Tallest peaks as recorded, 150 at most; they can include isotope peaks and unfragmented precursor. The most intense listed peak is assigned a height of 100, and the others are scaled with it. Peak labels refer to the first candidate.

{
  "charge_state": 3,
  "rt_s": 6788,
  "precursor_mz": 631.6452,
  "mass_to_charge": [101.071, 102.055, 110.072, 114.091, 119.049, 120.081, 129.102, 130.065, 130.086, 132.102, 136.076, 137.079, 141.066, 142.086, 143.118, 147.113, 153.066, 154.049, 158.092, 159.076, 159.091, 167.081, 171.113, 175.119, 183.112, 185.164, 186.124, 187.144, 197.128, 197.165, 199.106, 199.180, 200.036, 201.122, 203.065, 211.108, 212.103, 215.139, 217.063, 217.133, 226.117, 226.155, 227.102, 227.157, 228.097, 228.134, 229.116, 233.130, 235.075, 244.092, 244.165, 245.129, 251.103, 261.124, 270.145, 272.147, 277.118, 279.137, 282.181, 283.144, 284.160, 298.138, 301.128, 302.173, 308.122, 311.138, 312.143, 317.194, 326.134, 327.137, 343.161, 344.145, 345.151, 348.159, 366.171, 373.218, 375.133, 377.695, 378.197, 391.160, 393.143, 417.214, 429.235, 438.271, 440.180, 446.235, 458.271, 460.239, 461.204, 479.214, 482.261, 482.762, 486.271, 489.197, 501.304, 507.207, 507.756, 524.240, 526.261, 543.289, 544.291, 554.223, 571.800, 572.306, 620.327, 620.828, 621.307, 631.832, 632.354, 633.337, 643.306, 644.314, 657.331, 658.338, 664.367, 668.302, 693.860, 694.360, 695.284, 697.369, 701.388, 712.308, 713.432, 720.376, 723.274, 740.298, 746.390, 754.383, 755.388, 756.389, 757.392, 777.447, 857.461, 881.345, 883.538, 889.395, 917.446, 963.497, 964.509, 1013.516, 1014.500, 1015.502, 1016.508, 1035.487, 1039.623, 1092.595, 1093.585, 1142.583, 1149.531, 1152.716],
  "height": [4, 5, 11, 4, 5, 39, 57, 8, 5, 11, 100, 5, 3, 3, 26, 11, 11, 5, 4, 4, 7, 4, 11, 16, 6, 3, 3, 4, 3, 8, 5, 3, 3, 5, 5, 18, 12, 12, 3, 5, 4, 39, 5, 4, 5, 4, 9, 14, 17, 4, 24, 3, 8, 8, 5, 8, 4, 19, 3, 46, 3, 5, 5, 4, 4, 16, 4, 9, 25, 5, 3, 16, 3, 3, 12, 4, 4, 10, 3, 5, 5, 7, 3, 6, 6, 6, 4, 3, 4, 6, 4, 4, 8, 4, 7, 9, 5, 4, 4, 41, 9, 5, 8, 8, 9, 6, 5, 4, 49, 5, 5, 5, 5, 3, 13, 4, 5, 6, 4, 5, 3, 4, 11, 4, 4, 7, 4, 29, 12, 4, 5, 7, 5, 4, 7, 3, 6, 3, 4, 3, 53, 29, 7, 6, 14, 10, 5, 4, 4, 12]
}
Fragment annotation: 175.12: y1+, 317.19: y3+, 446.24: y4+, 543.29: y5+, 272.15: y5++, 657.33: y6+, 754.38: y7+, 377.70: y7++, 917.45: y8+, 1014.50: y9+, 507.76: y9++, 1142.58: y10+, 571.80: y10++, 620.33: y11++, 693.86: y12++, 142.09: b1+, 229.12: b2+, 344.15: b3+, 507.21: b4+, 158.09: y1-NH3+, 526.26: y5-NH3+, 211.11: b2-H2O+, 326.13: b3-H2O+, 489.20: b4-H2O+, 114.09: a1+, 201.12: a2+, 479.21: a4+, 298.14: int. PEA, 486.27: int. PKPY, 697.37: int. PKPYPN, 102.06: Imm-E, 120.08: Imm-F, 136.08: Imm-Y, 137.08: Imm-Y isotope, 327.14: b3-H2O+ isotope, 345.15: b3+ isotope, 378.20: y7++ isotope, 544.29: y5+ isotope, 572.31: y10++ isotope, 620.83: y11++ isotope, 658.34: y6+ isotope, 694.36: y12++ isotope, 755.39: y7+ isotope, 756.39: y7+ 2nd isotope, 1015.50: y9+ isotope, 1016.51: y9+ 2nd isotope
Peptide: [+27.9949]-LSDYFPKPYPNPEAAR
Est. probability: 70%
Not ruled out: LS[+27.9949]DYFPKPYPNPEAAR [15%]
These differ only in where the modification sits.
Source protein: Cytochrome c1, heme protein, mitochondrial (Cyc1, Q9D0M3)
Position in protein: 171-186
Precursor neutral mass: 1891.914 Da

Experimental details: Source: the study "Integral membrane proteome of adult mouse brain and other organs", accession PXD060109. Taxonomy: Mus musculus. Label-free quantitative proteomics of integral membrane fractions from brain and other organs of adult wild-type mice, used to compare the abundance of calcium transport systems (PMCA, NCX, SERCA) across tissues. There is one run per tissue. Recorded for this sample: genotype: wild type; material: skeletal muscle; extract: integral membrane fraction (carbonate-extracted); time: adult. The digesting enzyme was trypsin.